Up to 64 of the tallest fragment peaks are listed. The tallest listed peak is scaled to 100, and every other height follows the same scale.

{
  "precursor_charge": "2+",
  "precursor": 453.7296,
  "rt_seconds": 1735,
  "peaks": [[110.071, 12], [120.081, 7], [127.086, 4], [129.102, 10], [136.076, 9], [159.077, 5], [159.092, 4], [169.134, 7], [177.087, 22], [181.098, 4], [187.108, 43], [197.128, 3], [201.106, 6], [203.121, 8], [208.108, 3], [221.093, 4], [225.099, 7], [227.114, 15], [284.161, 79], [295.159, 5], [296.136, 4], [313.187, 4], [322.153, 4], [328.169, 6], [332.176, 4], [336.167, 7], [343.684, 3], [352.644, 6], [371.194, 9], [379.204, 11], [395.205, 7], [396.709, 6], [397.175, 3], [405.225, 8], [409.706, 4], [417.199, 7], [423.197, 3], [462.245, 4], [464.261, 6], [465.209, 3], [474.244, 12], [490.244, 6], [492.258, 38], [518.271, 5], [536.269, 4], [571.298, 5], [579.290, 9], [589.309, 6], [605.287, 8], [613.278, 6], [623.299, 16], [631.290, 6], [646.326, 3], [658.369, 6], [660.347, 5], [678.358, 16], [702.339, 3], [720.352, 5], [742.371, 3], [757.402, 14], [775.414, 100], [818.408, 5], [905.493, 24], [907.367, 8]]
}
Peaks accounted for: 187.108 y2 +PA; 284.161 y3 +P; 371.194 y4 +S; 579.290 y6 +AH; 678.358 y7 +V; 775.414 y8 +P; 328.169 b3 +MPV; 536.269 b5 +AH; 623.299 b6 +S; 720.352 b7 +P; 490.244 y5-H2O; 660.347 y7-H2O; 757.402 y8-H2O; 379.204 y8-H2O++; 605.287 b6-H2O; 702.339 b7-H2O; 201.106 a2; 169.134 internal PV-CO; 197.128 internal PV; 225.099 internal HS; 296.136 internal AHS; 322.153 internal HSP; 395.205 internal VAHS; 405.225 internal PVAH; 492.258 internal PVAHS; 589.309 internal PVAHSP; 110.071 imm H
Ranked matches: {"MPVAHSPPA": "99%"}
Molecular formula: C40H63N11O11S
Theoretical neutral mass: 905.4429 Da
Share of listed intensity explained: 64%
Protein: Insulin receptor substrate 2 (IRS2, Q9Y4H2)
Location: 433-441
Taxon: Homo sapiens
Order not fixed by the main ion series: A4-H5, P8-A9

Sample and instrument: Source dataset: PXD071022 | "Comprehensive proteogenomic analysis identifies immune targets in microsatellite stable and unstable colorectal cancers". Organism: Homo sapiens. Digestion protocol: none (no protease). Instrument = Orbitrap Ascend.